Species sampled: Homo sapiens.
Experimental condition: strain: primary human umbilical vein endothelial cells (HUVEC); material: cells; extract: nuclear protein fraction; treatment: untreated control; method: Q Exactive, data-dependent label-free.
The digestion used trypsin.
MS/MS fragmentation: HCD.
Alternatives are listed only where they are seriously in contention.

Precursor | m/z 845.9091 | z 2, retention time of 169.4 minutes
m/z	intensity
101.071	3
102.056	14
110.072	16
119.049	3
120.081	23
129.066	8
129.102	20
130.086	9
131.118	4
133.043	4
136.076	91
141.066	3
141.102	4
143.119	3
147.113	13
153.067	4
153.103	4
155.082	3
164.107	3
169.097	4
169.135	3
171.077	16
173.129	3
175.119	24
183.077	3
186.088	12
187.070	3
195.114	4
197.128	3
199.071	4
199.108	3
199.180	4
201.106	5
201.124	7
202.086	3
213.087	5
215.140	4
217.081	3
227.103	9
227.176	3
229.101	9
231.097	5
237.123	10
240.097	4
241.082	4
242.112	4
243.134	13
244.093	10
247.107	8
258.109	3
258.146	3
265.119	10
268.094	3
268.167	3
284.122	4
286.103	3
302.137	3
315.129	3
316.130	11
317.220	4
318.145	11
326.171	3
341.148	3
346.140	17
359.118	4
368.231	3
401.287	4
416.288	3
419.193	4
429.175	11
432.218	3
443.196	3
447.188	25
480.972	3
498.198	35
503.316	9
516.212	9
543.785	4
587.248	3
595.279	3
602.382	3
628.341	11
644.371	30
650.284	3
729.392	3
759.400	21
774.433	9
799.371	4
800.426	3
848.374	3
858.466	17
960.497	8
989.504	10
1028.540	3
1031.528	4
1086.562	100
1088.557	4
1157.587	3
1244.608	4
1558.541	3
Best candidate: [Gln->pyro-Glu]-QAYTSAPMVDNELLR [0.99]
Modified residues: cyclisation to pyroglutamate on the N-terminus | Formula: C73H115N19O25S | Mass error: +0.3 ppm | Intensity explained: 56% | From protein: Zinc finger CCCH domain-containing protein 13 (ZC3H13, Q5T200) | Location: 1617-1631 | Protein's organism: Homo sapiens | Order not shown by the fragments: Q1-A2, N11-E12
Assignments: 175.12 -> y1; 401.29 -> y3; 644.37 -> y5; 759.40 -> y6; 858.47 -> y7; 989.50 -> y8; 1086.56 -> y9; 543.79 -> y9(2+); 1157.59 -> y10; 183.08 -> b2; 346.14 -> b3; 447.19 -> b4; 429.18 -> b4-H2O; 516.21 -> b5-H2O; 587.25 -> b6-H2O; 155.08 -> a2; 318.15 -> a3; 419.19 -> a4; 141.10 -> int AP-CO; 169.10 -> int AP; 199.18 -> int LL-CO; 201.11 -> int PM-CO; 215.14 -> int EL-CO; 227.18 -> int LL; 229.10 -> int PM; 237.12 -> int YT-CO; 243.13 -> int EL; 244.09 -> int NE; 247.11 -> int YT-H2O; 265.12 -> int YT; 359.12 -> int DNE; 443.20 -> int PMVD; 101.07 -> Q immonium; 102.06 -> E immonium; 136.08 -> Y immonium